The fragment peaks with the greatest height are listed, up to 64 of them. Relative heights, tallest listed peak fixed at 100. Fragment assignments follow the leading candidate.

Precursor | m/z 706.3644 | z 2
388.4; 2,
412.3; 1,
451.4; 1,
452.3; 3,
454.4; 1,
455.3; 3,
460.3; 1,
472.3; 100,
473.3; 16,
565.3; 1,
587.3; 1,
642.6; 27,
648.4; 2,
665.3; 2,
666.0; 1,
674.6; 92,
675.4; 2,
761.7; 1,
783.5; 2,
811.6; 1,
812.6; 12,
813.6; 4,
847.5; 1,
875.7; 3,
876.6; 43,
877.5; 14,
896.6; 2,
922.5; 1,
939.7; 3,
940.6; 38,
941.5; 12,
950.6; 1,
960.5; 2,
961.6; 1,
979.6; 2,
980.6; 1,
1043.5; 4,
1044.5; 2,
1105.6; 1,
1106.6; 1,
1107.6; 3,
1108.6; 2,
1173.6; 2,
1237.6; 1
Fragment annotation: y4 at 472.3; y8 at 960.5; b1 at 452.3; b5 at 940.6; b7 at 1108.6; b8 at 1237.6; y4-NH3 at 455.3; y4 isotope at 473.3; b5 isotope at 941.5; y8 isotope at 961.6
Possible peptides: {"[iTRAQ8plex]-M[Oxidation]LM[Oxidation]LDPAER": "high, 99%"}
Calculated monoisotopic mass: 1410.7154 Da | Mass error: -0.8 ppm | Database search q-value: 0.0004 | Protein match: Peripheral plasma membrane protein CASK (Cask, Q62915) | Observed mass: 1410.714 Da

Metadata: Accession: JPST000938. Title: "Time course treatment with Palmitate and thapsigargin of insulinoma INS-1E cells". Sample source (organism): Rattus rattus. Experimental condition: material: INS-1E insulinoma cells; strain: INS-1E. The sample was digested using trypsin. Instrument = LTQ Orbitrap Velos; fragmentation = CID. Fragment m/z values are accurate only to about 0.5.